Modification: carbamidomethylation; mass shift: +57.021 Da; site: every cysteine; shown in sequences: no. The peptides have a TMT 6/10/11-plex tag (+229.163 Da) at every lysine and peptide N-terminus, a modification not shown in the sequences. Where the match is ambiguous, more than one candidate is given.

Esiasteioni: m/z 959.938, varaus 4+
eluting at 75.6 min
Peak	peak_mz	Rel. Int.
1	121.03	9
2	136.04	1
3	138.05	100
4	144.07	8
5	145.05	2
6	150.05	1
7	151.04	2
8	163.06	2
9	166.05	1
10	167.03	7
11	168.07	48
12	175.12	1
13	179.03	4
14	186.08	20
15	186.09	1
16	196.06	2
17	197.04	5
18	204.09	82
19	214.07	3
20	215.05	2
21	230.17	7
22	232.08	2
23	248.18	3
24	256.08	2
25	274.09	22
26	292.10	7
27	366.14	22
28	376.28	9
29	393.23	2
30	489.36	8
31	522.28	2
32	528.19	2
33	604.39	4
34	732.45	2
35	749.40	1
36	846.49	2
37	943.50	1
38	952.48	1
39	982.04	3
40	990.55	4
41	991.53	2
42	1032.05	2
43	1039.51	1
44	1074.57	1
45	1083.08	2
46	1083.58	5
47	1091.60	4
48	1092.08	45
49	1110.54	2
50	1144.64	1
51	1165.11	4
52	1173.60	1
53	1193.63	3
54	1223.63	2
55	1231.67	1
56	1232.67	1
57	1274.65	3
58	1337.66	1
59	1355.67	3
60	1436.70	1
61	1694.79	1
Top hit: YEN[Glycan:HexNAc3Hex5Fuc1NeuAc1]LSAINNQDIK 0.90
Elemental formula: C152[13C]8H260N24[15N]2O80
Monoisotopic mass: 3835.7285 Da
Share of listed intensity explained: 83%
Neutral mass: 3835.723 Da
Stretches of unproven order: N3-L4, A6-N8
Explained peaks:
- y1 +K, 376.28
- y2 +I, 489.36
- y3 +D, 604.39
- y4 +Q, 732.45
- y5 +N, 846.49
- y8 +AIN, 1144.64
- y9 +S, 1231.67
- b1 +Y, 393.23
- b2 +E, 522.28
- b4 +NL, 749.40
- y6-NH3, 943.50
- HexNAc fragment, 138.05
- HexNAc fragment, 144.07
- HexNAc-2H2O, 168.07
- HexNAc-H2O, 186.08
- HexNAc, 204.09
- NeuAc-H2O, 274.09
- NeuAc, 292.10
- HexHexNAc, 366.14
- Hex2HexNAc, 528.19
- Y0(2+), 990.55
- Y1(2+), 1092.08
- Y1+Fuc(2+), 1165.11
- Y2(2+), 1193.63
- Y3(2+), 1274.65
- Y4(2+), 1355.67
- Y5(2+), 1436.70
- intact tag, 230.17
- y9 13C, 1232.67

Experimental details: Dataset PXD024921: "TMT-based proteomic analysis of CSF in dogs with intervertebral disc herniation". Organism of origin: Canis lupus familiaris. Sample details: material: cerebrospinal fluid; multiplexed groups: intervertebral disc herniation and healthy control, with pooled internal standard. The protein sample was treated with trypsin for digestion. MS instrument: Q Exactive Plus.